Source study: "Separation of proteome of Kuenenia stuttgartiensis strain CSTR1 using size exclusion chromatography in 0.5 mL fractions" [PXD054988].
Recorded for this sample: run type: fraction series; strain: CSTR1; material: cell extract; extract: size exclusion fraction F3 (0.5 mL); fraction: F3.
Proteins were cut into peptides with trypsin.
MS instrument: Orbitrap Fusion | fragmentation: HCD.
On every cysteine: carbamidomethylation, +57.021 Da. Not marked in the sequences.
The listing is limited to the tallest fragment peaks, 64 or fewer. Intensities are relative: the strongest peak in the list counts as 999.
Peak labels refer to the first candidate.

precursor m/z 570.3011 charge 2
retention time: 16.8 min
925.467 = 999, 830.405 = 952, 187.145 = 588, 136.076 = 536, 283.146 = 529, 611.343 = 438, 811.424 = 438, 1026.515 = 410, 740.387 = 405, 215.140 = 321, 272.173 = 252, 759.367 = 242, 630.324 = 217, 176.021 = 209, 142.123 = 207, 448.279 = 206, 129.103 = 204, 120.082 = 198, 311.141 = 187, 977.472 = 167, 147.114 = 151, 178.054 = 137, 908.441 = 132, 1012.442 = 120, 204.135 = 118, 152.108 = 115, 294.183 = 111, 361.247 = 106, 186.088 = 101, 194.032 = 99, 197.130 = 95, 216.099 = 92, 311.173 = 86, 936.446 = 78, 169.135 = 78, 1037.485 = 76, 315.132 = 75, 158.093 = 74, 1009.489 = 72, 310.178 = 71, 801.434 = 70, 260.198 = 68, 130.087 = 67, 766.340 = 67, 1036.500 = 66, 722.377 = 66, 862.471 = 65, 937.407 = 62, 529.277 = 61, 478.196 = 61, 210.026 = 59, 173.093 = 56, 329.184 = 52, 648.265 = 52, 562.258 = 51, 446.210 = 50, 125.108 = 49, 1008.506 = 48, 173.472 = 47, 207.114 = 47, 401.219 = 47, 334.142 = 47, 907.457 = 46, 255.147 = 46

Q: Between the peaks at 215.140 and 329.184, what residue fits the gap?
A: The match is asparagine (N): gap 114.044, residue mass 114.043.

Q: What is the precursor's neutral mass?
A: The m/z less the proton mass (1.00728), all multiplied by 2, is 1138.588 Da.

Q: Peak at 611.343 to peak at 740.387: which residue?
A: The distance between the peaks is 129.044, which fits the residue mass of glutamate (E), 129.043.

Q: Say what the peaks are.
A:
925.467  y8
187.145  a2
136.076  Y immonium
611.343  y5
811.424  y7
1026.515  y9
740.387  y6
215.140  b2
448.279  y4
129.103  y1-18
147.114  y1
908.441  y8-17
361.247  y3
186.088  int(NA)
197.130  b2-18
216.099  int(TN)
311.173  b3-18
315.132  int(NAE)
158.093  int(NA-28)
1009.489  y9-17
260.198  y2
130.087  y1-17
722.377  y6-18
478.196  int(NAEY)
329.184  b3
1008.506  y9-18
907.457  y8-18

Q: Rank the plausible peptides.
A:
#1 LTNAEYSTIK [0.99]